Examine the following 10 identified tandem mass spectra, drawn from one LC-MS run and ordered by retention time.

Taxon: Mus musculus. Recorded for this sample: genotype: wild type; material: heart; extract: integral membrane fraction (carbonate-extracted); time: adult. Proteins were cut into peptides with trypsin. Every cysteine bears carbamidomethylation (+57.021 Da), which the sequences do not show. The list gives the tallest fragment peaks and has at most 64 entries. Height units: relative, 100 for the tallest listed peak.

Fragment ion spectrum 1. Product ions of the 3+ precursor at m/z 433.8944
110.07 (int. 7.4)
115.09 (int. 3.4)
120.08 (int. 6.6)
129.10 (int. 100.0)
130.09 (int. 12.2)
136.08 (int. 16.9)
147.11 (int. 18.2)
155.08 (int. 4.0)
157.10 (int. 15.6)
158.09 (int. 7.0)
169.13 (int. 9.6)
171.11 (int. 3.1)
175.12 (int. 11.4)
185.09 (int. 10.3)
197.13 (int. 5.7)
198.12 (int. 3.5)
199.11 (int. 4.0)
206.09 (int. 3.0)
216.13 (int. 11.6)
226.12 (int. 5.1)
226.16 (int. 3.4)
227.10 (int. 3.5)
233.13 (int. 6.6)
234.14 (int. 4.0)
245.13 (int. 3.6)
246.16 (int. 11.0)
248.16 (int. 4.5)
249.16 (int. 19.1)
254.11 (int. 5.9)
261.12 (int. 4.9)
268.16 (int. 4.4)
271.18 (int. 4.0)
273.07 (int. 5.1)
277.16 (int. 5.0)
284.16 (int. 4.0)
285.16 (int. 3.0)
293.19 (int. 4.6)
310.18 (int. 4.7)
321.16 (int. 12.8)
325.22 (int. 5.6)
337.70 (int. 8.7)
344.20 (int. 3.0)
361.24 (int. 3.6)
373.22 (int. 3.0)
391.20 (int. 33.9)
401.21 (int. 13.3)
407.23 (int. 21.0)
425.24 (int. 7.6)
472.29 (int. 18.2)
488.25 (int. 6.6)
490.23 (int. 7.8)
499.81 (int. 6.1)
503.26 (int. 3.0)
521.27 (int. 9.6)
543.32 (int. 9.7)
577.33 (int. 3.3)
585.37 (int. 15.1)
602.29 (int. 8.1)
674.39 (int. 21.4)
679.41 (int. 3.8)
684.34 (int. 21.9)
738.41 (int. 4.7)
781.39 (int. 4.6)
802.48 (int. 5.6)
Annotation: 175.12 = y_1+ +R; 401.21 = y_3+ +PE; 488.25 = y_4+ +S; 602.29 = y_5+ +N; 391.20 = y_10+++; 226.16 = b_2+ +KP; 373.22 = b_3+ +F; 472.29 = b_4+ +V; 158.09 = y_1-NH3+; 120.08 = imm. F
Possible sequences:
1. KPFVPENSPER (prob. 90%)
Precursor error: -0.4 ppm; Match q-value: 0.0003; Measured neutral mass: 1298.661 Da
Likely interfering peptide: SPYCITK (2+, m/z 434.72): 147.11 = y_1+; 185.09 = b_2+; 248.16 = y_2+; 361.24 = y_3+; 521.27 = y_4+; 684.34 = y_5+; 781.39 = y_6+

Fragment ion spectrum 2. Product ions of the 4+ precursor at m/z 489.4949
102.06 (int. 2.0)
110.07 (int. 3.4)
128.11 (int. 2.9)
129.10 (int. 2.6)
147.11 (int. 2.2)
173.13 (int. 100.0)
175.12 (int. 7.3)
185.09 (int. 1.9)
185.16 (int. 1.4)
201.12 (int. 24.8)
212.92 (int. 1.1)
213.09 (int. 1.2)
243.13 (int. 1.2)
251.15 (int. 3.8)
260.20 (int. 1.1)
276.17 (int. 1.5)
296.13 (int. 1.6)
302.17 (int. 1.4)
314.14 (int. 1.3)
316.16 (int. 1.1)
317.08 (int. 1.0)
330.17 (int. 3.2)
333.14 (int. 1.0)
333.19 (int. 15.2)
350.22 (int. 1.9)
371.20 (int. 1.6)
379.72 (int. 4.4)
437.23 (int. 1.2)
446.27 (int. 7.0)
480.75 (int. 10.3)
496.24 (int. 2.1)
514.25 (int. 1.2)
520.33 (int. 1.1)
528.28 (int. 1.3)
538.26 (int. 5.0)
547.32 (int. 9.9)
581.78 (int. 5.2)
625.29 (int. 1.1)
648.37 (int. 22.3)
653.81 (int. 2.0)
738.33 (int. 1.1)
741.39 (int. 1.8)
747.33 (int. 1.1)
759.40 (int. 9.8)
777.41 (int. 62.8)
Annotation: 175.12 = y_1+ +R; 379.72 = y_6++; 437.23 = y_7++ +D; 480.75 = y_8++ +S; 538.26 = y_9++ +D; 581.78 = y_10++ +S; 625.29 = y_11++ +S; 653.81 = y_12++ +G; 350.22 = b_3+ +VIH; 520.33 = b_5+ +LG; 741.39 = y_6-NH3+; 371.20 = y_6-NH3++; 738.33 = y_14-NH3++; 185.16 = a_2+; 102.06 = imm. E; 110.07 = imm. H
Possible sequences:
1. VIHLGEGSSDSDQAIRDR (prob. 90%)
Precursor error: +0.0 ppm; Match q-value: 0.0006; Measured neutral mass: 1953.950 Da
Likely interfering peptide: SIETTLGTR (2+, m/z 489.27): 201.12 = b_2+; 276.17 = y_2+; 330.17 = b_3+; 333.19 = y_3+; 446.27 = y_4+; 547.32 = y_5+; 648.37 = y_6+; 777.41 = y_7+

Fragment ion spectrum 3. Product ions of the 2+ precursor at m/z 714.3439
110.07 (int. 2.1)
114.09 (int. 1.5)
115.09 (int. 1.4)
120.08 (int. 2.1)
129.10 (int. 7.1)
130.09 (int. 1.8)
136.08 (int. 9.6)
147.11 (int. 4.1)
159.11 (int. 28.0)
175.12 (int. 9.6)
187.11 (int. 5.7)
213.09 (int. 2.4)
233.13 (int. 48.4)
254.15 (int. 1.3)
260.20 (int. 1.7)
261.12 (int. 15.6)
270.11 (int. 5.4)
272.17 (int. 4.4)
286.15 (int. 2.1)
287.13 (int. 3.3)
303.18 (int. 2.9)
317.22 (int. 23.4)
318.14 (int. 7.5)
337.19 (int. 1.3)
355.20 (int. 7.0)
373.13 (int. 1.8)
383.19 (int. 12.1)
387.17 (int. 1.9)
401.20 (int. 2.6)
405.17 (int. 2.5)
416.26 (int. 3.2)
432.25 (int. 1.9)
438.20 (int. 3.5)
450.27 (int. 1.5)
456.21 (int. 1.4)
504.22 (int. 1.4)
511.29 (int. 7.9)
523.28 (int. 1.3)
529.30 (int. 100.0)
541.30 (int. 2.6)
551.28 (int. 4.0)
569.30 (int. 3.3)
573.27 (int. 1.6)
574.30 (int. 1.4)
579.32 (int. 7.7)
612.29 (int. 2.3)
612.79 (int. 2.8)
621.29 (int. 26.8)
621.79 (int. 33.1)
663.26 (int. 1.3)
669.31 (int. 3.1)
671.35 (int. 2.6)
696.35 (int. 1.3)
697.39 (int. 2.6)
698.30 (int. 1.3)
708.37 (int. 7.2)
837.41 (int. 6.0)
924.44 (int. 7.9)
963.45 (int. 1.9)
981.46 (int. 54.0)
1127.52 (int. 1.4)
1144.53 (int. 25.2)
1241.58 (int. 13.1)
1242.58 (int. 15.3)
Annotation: 175.12 = y_1+ +R; 303.18 = y_2+ +Q; 416.26 = y_3+ +L; 579.32 = y_4+ +Y; 708.37 = y_5+ +E; 837.41 = y_6+ +E; 924.44 = y_7+ +S; 981.46 = y_8+ +G; 1144.53 = y_9+ +Y; 1241.58 = y_10+ +P; 621.29 = y_10++; 187.11 = b_2+ +SV; 286.15 = y_2-NH3+; 963.45 = y_8-H2O+; 612.29 = y_10-H2O++; 573.27 = b_6-H2O+; 159.11 = a_2+; 318.14 = PYG internal; 405.17 = PYGS internal; 663.26 = PYGSEE internal; 136.08 = imm. Y; 612.79 = y_10-H2O++ 13C; 621.79 = y_10++ 13C; 1242.58 = y_10+ 13C
Possible sequences:
1. SVPYGSEEYLQR (prob. 99%)
Precursor error: +0.3 ppm; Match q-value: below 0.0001; Measured neutral mass: 1426.673 Da

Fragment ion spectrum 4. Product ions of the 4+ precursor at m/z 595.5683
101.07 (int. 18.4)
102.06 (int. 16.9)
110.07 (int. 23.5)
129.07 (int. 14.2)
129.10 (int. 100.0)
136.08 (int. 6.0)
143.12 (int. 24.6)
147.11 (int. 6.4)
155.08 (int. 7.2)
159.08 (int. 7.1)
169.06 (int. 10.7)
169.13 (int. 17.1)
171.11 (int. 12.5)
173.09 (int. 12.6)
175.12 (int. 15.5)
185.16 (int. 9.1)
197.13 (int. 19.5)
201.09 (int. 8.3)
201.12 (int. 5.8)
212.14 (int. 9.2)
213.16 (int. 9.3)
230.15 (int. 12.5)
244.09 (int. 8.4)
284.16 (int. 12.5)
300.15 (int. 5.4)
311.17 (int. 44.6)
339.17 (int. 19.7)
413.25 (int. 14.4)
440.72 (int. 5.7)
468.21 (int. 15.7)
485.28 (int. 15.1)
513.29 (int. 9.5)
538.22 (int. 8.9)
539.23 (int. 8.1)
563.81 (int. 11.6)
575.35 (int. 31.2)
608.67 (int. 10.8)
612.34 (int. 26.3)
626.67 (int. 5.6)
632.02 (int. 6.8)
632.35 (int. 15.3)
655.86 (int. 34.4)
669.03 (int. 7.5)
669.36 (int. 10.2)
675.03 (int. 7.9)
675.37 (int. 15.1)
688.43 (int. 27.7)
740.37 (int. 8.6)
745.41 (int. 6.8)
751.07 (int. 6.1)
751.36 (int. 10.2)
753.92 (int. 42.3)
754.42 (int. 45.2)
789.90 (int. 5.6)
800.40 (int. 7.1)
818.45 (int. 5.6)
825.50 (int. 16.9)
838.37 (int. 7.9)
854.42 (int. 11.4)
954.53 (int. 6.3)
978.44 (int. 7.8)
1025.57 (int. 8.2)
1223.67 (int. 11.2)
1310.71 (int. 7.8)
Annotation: 175.12 = y_1+ +R; 575.35 = y_5+; 688.43 = y_6+ +L; 825.50 = y_7+ +H; 413.25 = y_7++; 954.53 = y_8+ +E; 1025.57 = y_9+ +A; 513.29 = y_9++; 563.81 = y_10++ +T; 1223.67 = y_11+ +P; 612.34 = y_11++; 1310.71 = y_12+ +S; 655.86 = y_12++; 753.92 = y_14++ +PV; 632.02 = y_18+++; 675.03 = y_19+++ +E; 244.09 = b_3+ +EGG; 745.41 = y_14-NH3++; 169.06 = b_2-H2O+; 339.17 = b_4-H2O+; 468.21 = b_5-H2O+; 102.06 = a_1+; 159.08 = a_2+; 143.12 = GL-CO internal; 155.08 = TA-H2O internal; 169.13 = PV-CO internal; 171.11 = GL internal; 173.09 = TA internal; 197.13 = PV internal; 201.09 = EA internal; 201.12 = LS internal; 212.14 = TK-H2O internal; 230.15 = TK internal; 284.16 = PVS internal; 300.15 = GLE internal; 110.07 = imm. H; 632.35 = y_18+++ 13C; 675.37 = y_19+++ 13C; 754.42 = y_14++ 13C
Possible sequences:
1. EGGLEASTKPVSPTAEHLSLTVR (prob. 99%)
Precursor error: -0.0 ppm; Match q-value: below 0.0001; Measured neutral mass: 2378.244 Da

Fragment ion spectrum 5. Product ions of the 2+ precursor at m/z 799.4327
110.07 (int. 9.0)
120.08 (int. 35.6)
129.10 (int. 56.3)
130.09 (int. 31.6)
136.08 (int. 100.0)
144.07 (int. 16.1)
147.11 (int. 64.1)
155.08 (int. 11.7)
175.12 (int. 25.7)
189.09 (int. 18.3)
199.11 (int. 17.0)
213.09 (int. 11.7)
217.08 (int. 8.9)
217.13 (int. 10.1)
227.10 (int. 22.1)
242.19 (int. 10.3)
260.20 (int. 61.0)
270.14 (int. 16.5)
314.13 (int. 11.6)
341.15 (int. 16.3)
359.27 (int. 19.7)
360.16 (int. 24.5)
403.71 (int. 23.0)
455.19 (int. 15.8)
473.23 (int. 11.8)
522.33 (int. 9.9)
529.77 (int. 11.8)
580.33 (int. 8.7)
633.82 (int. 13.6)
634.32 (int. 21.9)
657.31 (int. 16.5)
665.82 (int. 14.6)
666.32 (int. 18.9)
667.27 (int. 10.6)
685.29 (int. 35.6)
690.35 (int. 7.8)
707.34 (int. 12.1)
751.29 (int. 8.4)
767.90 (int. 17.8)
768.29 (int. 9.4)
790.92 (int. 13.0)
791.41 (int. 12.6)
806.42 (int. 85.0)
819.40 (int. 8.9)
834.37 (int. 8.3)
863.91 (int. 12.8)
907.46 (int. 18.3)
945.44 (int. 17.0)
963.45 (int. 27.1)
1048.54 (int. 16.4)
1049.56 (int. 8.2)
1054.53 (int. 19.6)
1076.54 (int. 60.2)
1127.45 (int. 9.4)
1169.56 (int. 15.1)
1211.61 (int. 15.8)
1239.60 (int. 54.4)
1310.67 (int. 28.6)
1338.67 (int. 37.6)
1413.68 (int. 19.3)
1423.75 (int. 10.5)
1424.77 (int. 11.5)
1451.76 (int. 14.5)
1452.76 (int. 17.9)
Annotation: 147.11 = y_1+ +K; 260.20 = y_2+ +L; 359.27 = y_3+ +V; 522.33 = y_4+ +Y; 690.35 = b_6+; 819.40 = b_7+ +E; 963.45 = b_9+ +GS; 1076.54 = b_10+ +L; 1239.60 = b_11+ +Y; 1338.67 = b_12+ +V; 1451.76 = b_13+ +L; 129.10 = y_1-H2O+; 130.09 = y_1-NH3+; 242.19 = y_2-H2O+; 1310.67 = y_12-H2O+; 1423.75 = y_13-H2O+; 945.44 = b_9-H2O+; 473.23 = b_9-H2O++; 529.77 = b_10-H2O++; 791.41 = a_7+; 1048.54 = a_10+; 1211.61 = a_11+; 790.92 = p-NH3++; 189.09 = SE-CO internal; 217.08 = SE internal; 120.08 = imm. F; 136.08 = imm. Y; 1452.76 = b_13+ 13C
Possible sequences:
1. RLGFSEEGSLYVLK (prob. 99%)
Precursor error: -0.2 ppm; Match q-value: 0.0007; Measured neutral mass: 1596.851 Da

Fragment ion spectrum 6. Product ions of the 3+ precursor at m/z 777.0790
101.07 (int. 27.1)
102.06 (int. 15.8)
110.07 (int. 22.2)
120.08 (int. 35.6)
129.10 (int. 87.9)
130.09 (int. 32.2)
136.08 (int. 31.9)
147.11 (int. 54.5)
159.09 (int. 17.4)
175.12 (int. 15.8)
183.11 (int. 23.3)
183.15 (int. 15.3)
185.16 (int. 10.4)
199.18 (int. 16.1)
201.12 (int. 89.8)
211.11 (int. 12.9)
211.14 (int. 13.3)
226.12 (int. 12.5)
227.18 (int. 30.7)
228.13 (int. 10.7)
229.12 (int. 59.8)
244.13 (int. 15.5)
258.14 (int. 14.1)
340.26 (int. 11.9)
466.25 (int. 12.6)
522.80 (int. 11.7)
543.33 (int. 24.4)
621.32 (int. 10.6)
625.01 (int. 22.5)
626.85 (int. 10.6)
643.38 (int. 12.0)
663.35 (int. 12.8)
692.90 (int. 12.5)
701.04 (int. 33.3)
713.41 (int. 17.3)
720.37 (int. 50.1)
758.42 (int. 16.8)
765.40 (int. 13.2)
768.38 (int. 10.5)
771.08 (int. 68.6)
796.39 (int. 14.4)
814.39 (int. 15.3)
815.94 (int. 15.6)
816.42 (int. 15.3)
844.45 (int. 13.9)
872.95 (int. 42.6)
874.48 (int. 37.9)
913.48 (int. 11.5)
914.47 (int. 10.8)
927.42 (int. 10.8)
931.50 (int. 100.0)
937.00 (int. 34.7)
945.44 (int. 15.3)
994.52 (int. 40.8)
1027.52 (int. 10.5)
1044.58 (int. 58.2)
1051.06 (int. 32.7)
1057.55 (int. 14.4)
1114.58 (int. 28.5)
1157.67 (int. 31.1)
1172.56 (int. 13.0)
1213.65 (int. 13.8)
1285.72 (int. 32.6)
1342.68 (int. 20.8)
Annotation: 147.11 = y_1+ +K; 621.32 = y_5+; 874.48 = y_7+ +PR; 931.50 = y_8+ +G; 466.25 = y_8++; 1044.58 = y_9+ +L; 522.80 = y_9++; 1157.67 = y_10+ +L; 1285.72 = y_11+ +Q; 643.38 = y_11++; 692.90 = y_12++ +V; 758.42 = y_13++ +M; 815.94 = y_14++ +D; 872.95 = y_15++ +N; 937.00 = y_16++ +K; 994.52 = y_17++ +D; 663.35 = y_17+++; 1051.06 = y_18++ +L; 701.04 = y_18+++; 229.12 = b_2+ +EV; 814.39 = b_7+; 945.44 = b_8+ +M; 1172.56 = b_10+ +VQ; 1027.52 = b_18++; 129.10 = y_1-H2O+; 130.09 = y_1-NH3+; 258.14 = y_2-H2O+; 913.48 = y_8-H2O+; 914.47 = y_8-NH3+; 211.11 = b_2-H2O+; 796.39 = b_7-H2O+; 927.42 = b_8-H2O+; 102.06 = a_1+; 201.12 = a_2+; 771.08 = p-H2O+++; 199.18 = LL-CO internal; 227.18 = LL internal; 228.13 = VQ internal; 244.13 = DK internal; 101.07 = imm. Q; 120.08 = imm. F
Possible sequences:
1. EVLDKNDMVQLLGPRPFTEK (prob. 99%)
Precursor error: +0.2 ppm; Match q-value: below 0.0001; Measured neutral mass: 2328.215 Da

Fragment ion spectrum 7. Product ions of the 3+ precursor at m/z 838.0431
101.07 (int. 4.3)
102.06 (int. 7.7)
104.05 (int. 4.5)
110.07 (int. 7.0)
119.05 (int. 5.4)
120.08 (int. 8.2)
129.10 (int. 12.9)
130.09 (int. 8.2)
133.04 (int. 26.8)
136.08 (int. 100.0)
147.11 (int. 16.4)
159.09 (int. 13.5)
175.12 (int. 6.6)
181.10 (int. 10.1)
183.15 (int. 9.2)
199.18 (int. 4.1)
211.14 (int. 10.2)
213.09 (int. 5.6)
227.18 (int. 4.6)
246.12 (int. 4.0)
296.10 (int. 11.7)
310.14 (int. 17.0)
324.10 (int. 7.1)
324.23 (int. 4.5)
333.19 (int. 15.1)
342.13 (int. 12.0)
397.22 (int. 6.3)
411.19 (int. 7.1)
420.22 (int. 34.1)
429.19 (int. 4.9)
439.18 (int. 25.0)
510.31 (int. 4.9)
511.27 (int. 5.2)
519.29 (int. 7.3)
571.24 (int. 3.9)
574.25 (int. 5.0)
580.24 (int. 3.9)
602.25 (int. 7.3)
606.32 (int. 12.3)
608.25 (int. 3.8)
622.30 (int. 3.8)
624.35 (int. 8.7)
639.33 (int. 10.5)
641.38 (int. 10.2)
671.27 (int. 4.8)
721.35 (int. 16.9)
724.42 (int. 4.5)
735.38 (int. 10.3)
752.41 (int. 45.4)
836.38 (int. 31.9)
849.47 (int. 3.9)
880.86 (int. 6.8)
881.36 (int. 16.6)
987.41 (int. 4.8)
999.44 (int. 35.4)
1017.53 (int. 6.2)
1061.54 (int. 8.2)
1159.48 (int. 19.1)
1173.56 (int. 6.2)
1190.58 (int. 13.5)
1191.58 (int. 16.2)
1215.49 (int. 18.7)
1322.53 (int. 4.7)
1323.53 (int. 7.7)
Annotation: 147.11 = y_1+ +K; 333.19 = y_2+ +W; 420.22 = y_3+ +S; 519.29 = y_4+ +V; 606.32 = y_5+ +S; 721.35 = y_6+ +D; 836.38 = y_7+ +D; 999.44 = y_8+ +Y; 1159.48 = y_9+ +C; 580.24 = y_9++; 1322.53 = y_10+ +Y; 880.86 = y_14++; 211.14 = b_2+ +LP; 324.23 = b_3+ +I; 510.31 = b_4+ +W; 624.35 = b_5+ +N; 752.41 = b_6+ +Q; 1061.54 = b_9+ +PPD; 1190.58 = b_10+ +E; 129.10 = y_1-H2O+; 130.09 = y_1-NH3+; 571.24 = y_9-H2O++; 735.38 = b_6-NH3+; 1173.56 = b_10-NH3+; 183.15 = a_2+; 724.42 = a_6+; 213.09 = PD internal; 296.10 = YC-CO internal; 310.14 = PPD internal; 324.10 = YC internal; 342.13 = PDE internal; 397.22 = PIW internal; 429.19 = WNQ internal; 439.18 = PPDE internal; 511.27 = PIWN internal; 602.25 = PPDEY internal; 639.33 = PIWNQ internal; 101.07 = imm. Q; 102.06 = imm. E; 133.04 = imm. C(cam); 136.08 = imm. Y; 159.09 = imm. W; 1191.58 = b_10+ 13C
Possible sequences:
1. LPIWNQPPDEYCYDDSVSWK (prob. 99%)
Precursor error: +0.9 ppm; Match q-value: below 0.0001; Measured neutral mass: 2511.107 Da

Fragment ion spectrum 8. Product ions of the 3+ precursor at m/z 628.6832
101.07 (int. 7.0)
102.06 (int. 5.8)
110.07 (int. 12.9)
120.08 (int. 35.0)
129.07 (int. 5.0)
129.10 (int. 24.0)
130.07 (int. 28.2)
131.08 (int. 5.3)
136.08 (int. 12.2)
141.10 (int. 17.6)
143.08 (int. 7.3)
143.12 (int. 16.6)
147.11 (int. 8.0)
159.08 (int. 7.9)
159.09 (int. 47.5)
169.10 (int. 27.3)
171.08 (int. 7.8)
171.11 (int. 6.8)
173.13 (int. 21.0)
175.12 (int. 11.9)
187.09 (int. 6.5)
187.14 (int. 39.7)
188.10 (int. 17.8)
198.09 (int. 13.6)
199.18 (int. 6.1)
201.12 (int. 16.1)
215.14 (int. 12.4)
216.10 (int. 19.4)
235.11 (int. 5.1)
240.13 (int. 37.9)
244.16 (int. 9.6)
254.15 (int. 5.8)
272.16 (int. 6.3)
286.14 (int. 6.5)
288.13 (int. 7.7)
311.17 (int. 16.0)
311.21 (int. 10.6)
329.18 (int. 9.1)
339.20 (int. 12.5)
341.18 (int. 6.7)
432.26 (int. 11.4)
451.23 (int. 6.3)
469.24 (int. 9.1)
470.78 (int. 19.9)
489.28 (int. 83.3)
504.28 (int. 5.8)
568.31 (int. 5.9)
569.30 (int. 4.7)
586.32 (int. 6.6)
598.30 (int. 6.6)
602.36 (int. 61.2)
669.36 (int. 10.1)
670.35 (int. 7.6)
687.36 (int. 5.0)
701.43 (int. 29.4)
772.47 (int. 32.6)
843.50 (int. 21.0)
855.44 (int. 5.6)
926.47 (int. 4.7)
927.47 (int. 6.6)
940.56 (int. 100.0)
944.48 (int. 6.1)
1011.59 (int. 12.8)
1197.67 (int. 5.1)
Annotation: 175.12 = y_1+ +R; 432.26 = y_4+ +TVG; 489.28 = y_5+ +G; 602.36 = y_6+ +L; 701.43 = y_7+ +V; 772.47 = y_8+ +A; 843.50 = y_9+ +A; 940.56 = y_10+ +P; 470.78 = y_10++; 1011.59 = y_11+ +A; 1197.67 = y_12+ +W; 216.10 = b_2+ +NT; 329.18 = b_3+ +I; 586.32 = b_6+ +SAV; 687.36 = b_7+ +T; 944.48 = b_9+ +WA; 198.09 = b_2-H2O+; 311.17 = b_3-H2O+; 469.24 = b_5-H2O+; 568.31 = b_6-H2O+; 669.36 = b_7-H2O+; 855.44 = b_8-H2O+; 926.47 = b_9-H2O+; 188.10 = a_2+; 131.08 = SA-CO internal; 141.10 = AP-CO internal; 143.08 = AA internal; 143.12 = AV-CO internal; 159.08 = SA internal; 169.10 = AP internal; 171.11 = AV internal; 173.13 = IS-CO internal; 187.14 = TI-CO internal; 201.12 = IS internal; 215.14 = TI internal; 240.13 = APA internal; 254.15 = ISA-H2O internal; 272.16 = ISA internal; 288.13 = TW internal; 339.20 = PAAV internal; 159.09 = imm. W
Possible sequences:
1. NTISAVTWAPAAVLGTVGR (prob. 99%)
Precursor error: +0.7 ppm; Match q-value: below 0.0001; Measured neutral mass: 1883.028 Da

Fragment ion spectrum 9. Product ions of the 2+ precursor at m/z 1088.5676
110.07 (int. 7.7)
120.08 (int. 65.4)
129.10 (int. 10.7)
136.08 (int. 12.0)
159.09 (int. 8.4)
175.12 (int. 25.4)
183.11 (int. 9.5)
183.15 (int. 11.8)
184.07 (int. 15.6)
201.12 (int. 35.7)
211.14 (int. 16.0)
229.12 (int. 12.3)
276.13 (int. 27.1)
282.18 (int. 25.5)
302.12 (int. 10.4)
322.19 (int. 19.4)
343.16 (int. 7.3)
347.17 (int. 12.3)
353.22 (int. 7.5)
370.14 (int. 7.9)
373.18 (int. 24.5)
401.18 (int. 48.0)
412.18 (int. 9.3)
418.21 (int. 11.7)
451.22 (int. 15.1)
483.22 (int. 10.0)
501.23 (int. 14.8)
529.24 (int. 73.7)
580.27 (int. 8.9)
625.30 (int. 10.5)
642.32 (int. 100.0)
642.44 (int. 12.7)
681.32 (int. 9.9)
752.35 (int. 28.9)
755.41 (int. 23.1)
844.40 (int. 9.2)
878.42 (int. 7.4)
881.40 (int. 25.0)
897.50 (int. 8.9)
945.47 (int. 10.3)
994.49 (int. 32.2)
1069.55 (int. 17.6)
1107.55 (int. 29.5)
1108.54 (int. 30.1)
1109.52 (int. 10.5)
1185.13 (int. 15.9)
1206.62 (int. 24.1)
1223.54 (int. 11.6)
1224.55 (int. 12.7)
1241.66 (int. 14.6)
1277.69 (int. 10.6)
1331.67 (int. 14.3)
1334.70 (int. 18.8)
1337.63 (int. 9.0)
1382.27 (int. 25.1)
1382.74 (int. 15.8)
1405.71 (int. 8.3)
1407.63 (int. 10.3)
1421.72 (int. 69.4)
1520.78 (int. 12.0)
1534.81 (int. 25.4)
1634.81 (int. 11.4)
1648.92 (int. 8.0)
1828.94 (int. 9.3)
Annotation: 175.12 = y_1+ +R; 322.19 = y_2+ +F; 451.22 = y_3+ +E; 580.27 = y_4+ +E; 681.32 = y_5+ +T; 752.35 = y_6+ +A; 881.40 = y_7+ +E; 994.49 = y_8+ +L; 1107.55 = y_9+ +I; 1206.62 = y_10+ +V; 1334.70 = y_11+ +Q; 1421.72 = y_12+ +S; 1534.81 = y_13+ +I; 401.18 = b_4+; 529.24 = b_5+ +Q; 642.32 = b_6+ +L; 755.41 = b_7+ +I; 1069.55 = b_10+ +SQV; 625.30 = b_6-NH3+; 373.18 = a_4+; 183.11 = IS-H2O internal; 201.12 = IS internal; 276.13 = FQ internal; 347.17 = AFQ internal; 418.21 = AAFQ internal; 120.08 = imm. F
Possible sequences:
1. (-17.03)-QAAFQLISQVILEATEEFR (prob. 99%)
Precursor error: -0.2 ppm; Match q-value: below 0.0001; Measured neutral mass: 2175.121 Da

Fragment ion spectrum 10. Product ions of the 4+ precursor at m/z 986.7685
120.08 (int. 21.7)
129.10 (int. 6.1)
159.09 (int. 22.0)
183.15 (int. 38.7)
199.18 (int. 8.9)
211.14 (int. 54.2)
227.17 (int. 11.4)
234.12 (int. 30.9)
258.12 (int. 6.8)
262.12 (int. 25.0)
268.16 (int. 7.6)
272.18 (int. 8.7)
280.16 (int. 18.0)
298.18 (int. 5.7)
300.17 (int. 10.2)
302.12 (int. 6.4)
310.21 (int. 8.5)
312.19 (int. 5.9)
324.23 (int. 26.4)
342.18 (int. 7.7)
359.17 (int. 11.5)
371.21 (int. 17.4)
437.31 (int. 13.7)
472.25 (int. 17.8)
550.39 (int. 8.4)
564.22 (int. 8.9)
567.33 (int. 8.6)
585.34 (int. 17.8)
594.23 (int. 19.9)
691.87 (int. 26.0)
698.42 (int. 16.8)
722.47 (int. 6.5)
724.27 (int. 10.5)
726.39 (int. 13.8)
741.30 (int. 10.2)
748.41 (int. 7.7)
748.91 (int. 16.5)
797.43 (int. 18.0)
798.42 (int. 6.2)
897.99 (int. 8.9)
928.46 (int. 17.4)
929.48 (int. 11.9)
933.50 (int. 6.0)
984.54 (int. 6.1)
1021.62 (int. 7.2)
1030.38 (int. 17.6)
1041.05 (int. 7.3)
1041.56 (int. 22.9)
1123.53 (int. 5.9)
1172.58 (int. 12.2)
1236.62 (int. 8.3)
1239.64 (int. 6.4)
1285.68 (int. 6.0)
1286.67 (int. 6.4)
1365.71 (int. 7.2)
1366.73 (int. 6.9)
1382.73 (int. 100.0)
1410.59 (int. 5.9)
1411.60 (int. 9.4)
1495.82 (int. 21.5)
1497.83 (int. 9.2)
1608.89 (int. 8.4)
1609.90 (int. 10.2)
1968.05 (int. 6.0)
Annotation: 726.39 = y_6+; 797.43 = y_7+ +A; 928.46 = y_8+ +M; 1041.56 = y_9+ +L; 1172.58 = y_10+ +M; 1285.68 = y_11+ +L; 1382.73 = y_12+ +P; 691.87 = y_12++; 1495.82 = y_13+ +L; 748.41 = y_13++; 1608.89 = y_14+ +L; 897.99 = y_15++ +W; 933.50 = y_16++ +A; 262.12 = b_2+ +NF; 594.23 = b_5+ +SNM; 741.30 = b_6+ +F; 1030.38 = b_9+ +SSD; 129.10 = y_1-H2O+; 1365.71 = y_12-NH3+; 724.27 = b_6-NH3+; 1410.59 = b_13-H2O+; 1411.60 = b_13-NH3+; 234.12 = a_2+; 183.15 = PL-CO internal; 199.18 = LI-CO internal; 211.14 = PL internal; 227.17 = LI internal; 258.12 = AW internal; 272.18 = WL-CO internal; 280.16 = PLS-H2O internal; 298.18 = PLS internal; 300.17 = WL internal; 312.19 = TPL internal; 324.23 = PLI internal; 342.18 = PLM internal; 359.17 = TAW internal; 371.21 = AWL internal; 437.31 = PLII internal; 472.25 = LTAW internal; 550.39 = PLIIL internal; 120.08 = imm. F; 159.09 = imm. W; 1609.90 = y_14+ 13C
Possible sequences:
1. NFSNMFSSDPLSTPLIILTAWLLPLMLMASQNHLK (prob. 90%)
Precursor error: -0.0 ppm; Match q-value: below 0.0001; Measured neutral mass: 3943.045 Da